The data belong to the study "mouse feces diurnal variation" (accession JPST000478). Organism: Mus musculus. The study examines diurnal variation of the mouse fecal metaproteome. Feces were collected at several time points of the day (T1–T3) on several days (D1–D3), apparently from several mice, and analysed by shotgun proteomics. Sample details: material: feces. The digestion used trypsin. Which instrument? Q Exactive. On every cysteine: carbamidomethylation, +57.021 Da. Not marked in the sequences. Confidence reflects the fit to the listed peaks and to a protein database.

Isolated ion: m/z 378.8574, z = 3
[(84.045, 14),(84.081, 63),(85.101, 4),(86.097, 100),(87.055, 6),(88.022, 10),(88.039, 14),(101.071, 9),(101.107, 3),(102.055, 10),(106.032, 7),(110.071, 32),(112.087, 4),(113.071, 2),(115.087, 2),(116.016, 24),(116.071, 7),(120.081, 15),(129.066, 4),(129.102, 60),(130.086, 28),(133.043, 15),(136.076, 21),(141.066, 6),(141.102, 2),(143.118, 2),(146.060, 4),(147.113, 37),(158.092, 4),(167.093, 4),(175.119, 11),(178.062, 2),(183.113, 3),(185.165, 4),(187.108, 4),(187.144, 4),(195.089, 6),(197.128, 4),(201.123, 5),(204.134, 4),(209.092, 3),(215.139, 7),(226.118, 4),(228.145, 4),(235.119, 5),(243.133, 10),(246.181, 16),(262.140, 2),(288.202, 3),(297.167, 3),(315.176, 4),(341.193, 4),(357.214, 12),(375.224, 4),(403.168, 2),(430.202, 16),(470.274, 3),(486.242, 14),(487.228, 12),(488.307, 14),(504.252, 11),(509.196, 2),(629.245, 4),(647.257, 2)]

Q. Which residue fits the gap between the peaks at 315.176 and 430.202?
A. Difference 115.026, in line with aspartate (D) (residue mass 115.027).

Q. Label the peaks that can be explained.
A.
84.045 → Imm-E-H2O
84.081 → Imm-K-NH3
86.097 → Imm-L/I
88.039 → Imm-D
101.107 → Imm-K
102.055 → Imm-E
112.087 → Imm-R-NH3
129.102 → y1-H2O
130.086 → y1-NH3
133.043 → Imm-C(cam)
147.113 → y1
158.092 → b3++
228.145 → b2
246.181 → y2
297.167 → b3-H2O
315.176 → b3
357.214 → y3-H2O
375.224 → y3
403.168 → int CLE
430.202 → b4
487.228 → b5
488.307 → y4
629.245 → b6-H2O
647.257 → b6

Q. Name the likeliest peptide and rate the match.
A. RASDGCLEVK (0.99)

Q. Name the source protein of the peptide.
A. Solute carrier family 15 member 1 (Slc15a1, Q9JIP7), residues 561 to 570; number of other genes with the same peptide: 1.